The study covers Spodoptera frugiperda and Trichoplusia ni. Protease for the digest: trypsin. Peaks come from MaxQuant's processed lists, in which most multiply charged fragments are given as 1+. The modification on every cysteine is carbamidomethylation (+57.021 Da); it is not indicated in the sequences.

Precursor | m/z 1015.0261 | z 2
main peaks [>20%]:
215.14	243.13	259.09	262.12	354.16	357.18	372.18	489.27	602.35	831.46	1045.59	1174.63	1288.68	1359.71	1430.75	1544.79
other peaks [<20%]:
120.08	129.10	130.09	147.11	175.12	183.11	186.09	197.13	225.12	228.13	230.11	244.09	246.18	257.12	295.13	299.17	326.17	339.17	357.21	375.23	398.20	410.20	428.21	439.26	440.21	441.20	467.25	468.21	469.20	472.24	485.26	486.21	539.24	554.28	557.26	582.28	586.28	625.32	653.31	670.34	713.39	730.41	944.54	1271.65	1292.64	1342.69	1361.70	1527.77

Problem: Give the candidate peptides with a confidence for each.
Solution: IEELNAANETITQLNEVK
Probability: 0.99

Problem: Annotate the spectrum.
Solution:
y1-H2O 129.10
y1-NH3 130.09
y1 147.11
internal-NA 186.09
a2 215.14
b2-H2O 225.12
internal-LN 228.13
internal-TQ 230.11
b2 243.13
internal-NE 244.09
y2 246.18
internal-NAA 257.12
internal-EE 259.09
internal-LNA 299.17
internal-ELN-H2O 339.17
b3-H2O 354.16
internal-ELN 357.18
y3-H2O 357.21
b3 372.18
y3 375.23
internal-ELNA 428.21
b4-H2O 467.25
y4-NH3 472.24
b4 485.26
y4 489.27
b5-NH3 582.28
y5 602.35
b6-NH3 653.31
b6 670.34
y6-NH3 713.39
y6 730.41
y7 831.46
y8 944.54
y9 1045.59
y10 1174.63
y11-NH3 1271.65
y11 1288.68
y12-NH3 1342.69
y12 1359.71
y13 1430.75
y14-NH3 1527.77
y14 1544.79

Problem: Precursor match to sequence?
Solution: Against the calculated m/z of 1015.0260, the error is +0.1 ppm.

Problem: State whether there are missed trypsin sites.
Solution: Zero missed sites.